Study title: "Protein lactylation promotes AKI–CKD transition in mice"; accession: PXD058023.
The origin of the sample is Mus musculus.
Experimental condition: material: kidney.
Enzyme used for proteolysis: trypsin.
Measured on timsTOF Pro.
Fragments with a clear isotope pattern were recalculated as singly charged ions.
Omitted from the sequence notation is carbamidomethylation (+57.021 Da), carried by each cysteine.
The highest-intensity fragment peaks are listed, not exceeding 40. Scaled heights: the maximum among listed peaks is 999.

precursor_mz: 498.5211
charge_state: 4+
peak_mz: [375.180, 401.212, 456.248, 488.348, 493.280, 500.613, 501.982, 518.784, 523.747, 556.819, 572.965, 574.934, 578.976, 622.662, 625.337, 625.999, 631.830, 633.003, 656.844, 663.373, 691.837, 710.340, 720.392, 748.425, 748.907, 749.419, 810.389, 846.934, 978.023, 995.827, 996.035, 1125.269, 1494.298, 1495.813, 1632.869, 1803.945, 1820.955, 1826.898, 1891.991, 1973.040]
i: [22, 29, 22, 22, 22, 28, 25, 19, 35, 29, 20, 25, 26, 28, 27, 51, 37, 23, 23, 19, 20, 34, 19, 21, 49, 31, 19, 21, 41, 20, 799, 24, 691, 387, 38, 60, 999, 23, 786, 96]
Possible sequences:
  VASTHPQSAHISIHIHQK: very likely
Mods: none
Theoretical neutral mass: 1990.0497 Da
Cleavages seen: 6 of 17
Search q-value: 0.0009
Protein: Transmembrane protein 176B (Tmem176b, Q9R1Q6)
Location: 13-30
Organism: Mus musculus
Neutral mass: 1990.055 Da
Annotated peaks:
m/z 556.819: y9++
m/z 572.965: b16+++
m/z 996.035: precursor++
m/z 1495.813: y13+
m/z 1632.869: y14+
m/z 1820.955: y16+
m/z 1891.991: y17+